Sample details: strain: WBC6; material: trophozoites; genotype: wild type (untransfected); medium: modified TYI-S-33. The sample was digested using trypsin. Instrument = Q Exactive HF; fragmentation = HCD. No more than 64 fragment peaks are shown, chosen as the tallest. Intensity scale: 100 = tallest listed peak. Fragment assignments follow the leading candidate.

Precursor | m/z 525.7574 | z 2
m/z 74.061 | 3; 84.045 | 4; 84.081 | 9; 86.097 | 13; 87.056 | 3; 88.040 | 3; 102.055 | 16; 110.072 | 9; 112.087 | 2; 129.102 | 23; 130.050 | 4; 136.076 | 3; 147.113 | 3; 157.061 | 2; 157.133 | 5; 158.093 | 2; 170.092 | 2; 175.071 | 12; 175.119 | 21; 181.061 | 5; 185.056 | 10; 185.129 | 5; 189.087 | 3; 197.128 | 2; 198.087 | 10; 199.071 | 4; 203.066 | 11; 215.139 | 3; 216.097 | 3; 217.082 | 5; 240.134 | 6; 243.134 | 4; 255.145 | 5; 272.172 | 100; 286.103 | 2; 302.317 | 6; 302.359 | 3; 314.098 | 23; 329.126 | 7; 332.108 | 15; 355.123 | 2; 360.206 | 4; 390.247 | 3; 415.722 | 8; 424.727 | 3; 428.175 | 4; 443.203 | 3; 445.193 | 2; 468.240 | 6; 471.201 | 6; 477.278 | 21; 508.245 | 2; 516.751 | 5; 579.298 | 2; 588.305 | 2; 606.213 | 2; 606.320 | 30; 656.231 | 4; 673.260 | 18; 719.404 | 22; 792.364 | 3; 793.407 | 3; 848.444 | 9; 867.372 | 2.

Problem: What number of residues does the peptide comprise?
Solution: It has 9 residues.

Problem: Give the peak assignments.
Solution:
175.119	y1
390.247	y3
477.278	y4
606.320	y5
719.404	y6
360.206	y6^2+
848.444	y7
424.727	y7^2+
468.240	y8^2+
203.066	b2
332.108	b3
445.193	b4
158.093	y1-NH3
588.305	y5-H2O
415.722	y7-H2O^2+
185.056	b2-H2O
314.098	b3-H2O
88.040	a1
175.071	a2
516.751	p-H2O^2+
189.087	int SE-CO
199.071	int SE-H2O
215.139	int EL-CO
217.082	int SE
243.134	int EL
84.045	imm(E-H2O)
84.081	imm(K-NH3)
86.097	imm(L/I)
102.055	imm(E)
112.087	imm(R-NH3)

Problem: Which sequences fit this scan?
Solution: DSELESSKR, firm

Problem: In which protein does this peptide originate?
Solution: Chromosome segregation protein SMC (QR46_1503, A0A132NWL1), residues 289 to 297.

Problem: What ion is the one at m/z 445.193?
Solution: Assignment for m/z 445.193: b4, i.e. the first 4 residues (DSEL), charge 1+.

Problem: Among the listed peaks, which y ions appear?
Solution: y1, y3, y4, y5, y6, y7 and y8.